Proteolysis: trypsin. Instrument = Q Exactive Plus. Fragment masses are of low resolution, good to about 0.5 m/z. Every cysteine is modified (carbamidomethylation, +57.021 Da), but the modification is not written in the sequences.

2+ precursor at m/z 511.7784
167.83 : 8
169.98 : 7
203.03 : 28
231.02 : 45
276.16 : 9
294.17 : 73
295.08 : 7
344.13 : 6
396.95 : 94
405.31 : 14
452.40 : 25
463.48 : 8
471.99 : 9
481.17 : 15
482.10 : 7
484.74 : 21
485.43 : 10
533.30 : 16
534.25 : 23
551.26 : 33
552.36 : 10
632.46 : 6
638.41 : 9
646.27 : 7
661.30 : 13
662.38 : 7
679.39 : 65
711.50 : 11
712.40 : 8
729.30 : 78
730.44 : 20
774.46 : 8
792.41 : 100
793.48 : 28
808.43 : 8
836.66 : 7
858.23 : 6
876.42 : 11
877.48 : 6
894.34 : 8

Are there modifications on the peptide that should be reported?
Negative.

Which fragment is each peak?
{"y2": 294.17, "y4": 551.26, "y5": 679.39, "y6": 792.41, "y6++": 396.95, "b2": 231.02, "b3": 344.13, "b6": 729.30, "b7": 876.42, "y4-H2O": 533.30, "y4-NH3": 534.25, "y5-H2O": 661.30, "y6-H2O": 774.46, "y7-H2O++": 452.40, "a2": 203.03, "y2-H2O or y4++": 276.16, "y4 isotope": 552.36, "b6 isotope": 730.44, "y6 isotope": 793.48, "b7 isotope": 877.48}

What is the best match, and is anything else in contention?
TELKQEFK, probability 99%

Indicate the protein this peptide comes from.
Methyl-accepting chemotaxis protein TlpA (tlpA, P39216), residues 92 to 99.

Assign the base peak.
The peak at m/z 792.41 belongs to y6, i.e. the last 6 residues (LKQEFK), charge 1+.

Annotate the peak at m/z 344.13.
The signal at m/z 344.13 corresponds to b3, namely the first 3 residues (TEL), charge 1+.